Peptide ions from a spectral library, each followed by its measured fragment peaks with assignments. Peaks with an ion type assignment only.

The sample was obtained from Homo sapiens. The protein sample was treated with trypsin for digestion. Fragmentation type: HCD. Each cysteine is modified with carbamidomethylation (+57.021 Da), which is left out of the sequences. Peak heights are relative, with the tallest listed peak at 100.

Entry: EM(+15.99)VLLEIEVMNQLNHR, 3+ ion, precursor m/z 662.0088
175.120 [47] y1; 185.166 [30] internal VL-CO; 199.181 [41] internal LL-CO; 213.160 [32] internal VL; 215.140 [54] internal LE-CO
227.176 [37] internal LL; 243.135 [87] internal LE; 259.076 [86] b2-H2O; 312.180 [50] y2; 342.149 [51] internal EVM-H2O
356.220 [49] internal LLE; 358.145 [77] b3-H2O; 360.161 [26] internal EVM; 426.223 [61] y3; 471.229 [30] b4-H2O
485.263 [25] internal LEIE; 539.307 [57] y4; 627.327 [44] y10²⁺; 667.366 [38] y5; 691.847 [50] y11²⁺
748.390 [71] y12²⁺; 781.411 [100] y6; 804.931 [44] y13²⁺; 912.452 [69] y7; 1011.517 [41] y8
1140.563 [41] y9
Reliability: 0.99

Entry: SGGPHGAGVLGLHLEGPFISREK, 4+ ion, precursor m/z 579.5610
110.071 [16] imm. H; 129.102 [7] y1-H2O; 147.113 [13] y1; 316.691 [7] y5²⁺; 438.237 [11] y11³⁺
467.261 [13] y8²⁺; 519.287 [59] y4; 532.632 [9] y14³⁺; 570.795 [20] b13²⁺; 588.324 [11] y10²⁺
621.272 [10] b8; 627.341 [9] b14²⁺; 632.370 [43] y5; 656.852 [18] y11²⁺; 691.862 [16] b15²⁺
720.369 [100] b16²⁺; 741.902 [20] y13²⁺; 779.443 [20] y6; 798.443 [14] y14²⁺; 798.946 [16] y14²⁺+i
842.431 [25] b18²⁺; 890.446 [12] b11; 1003.529 [9] b12
Reliability: 0.99

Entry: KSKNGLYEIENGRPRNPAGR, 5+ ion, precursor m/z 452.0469
136.077 [61] imm. Y; 175.120 [10] y1; 216.136 [10] b2; 265.120 [21] internal YE-CO; 285.157 [6] internal NGL
293.114 [17] internal YE; 365.539 [17] y10³⁺; 384.219 [18] y7²⁺; 400.232 [16] y4; 408.552 [6] y11³⁺
446.248 [54] y12³⁺; 448.643 [12] precursor-NH3⁵⁺; 448.843 [16] precursor-NH3⁵⁺+i; 489.261 [52] y13³⁺; 539.292 [21] y10-NH3²⁺
543.617 [100] y14³⁺; 600.318 [16] y16³⁺; 603.811 [22] y11-NH3²⁺; 638.338 [17] y17³⁺; 638.668 [28] y17³⁺+i
660.349 [22] y12-NH3²⁺; 724.877 [12] y13-NH3²⁺
Reliability: 0.99

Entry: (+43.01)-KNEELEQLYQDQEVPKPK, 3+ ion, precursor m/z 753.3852
101.071 [26] imm. Q; 129.102 [69] y1-H2O; 136.076 [100] imm. Y; 147.113 [22] y1; 226.155 [59] y2-H2O
244.093 [21] internal NE; 244.166 [75] y2; 292.129 [13] internal YQ; 373.135 [15] internal NEE; 469.313 [85] y4
568.382 [25] y5; 697.429 [19] y6; 786.365 [19] b6; 808.458 [15] y7-NH3; 897.393 [20] b7-NH3
914.424 [21] b7; 940.510 [46] y8; 1010.479 [24] b8-NH3; 1027.505 [15] b8; 1051.539 [18] y9-NH3
1068.569 [27] y9; 1231.630 [22] y10
Reliability: 0.99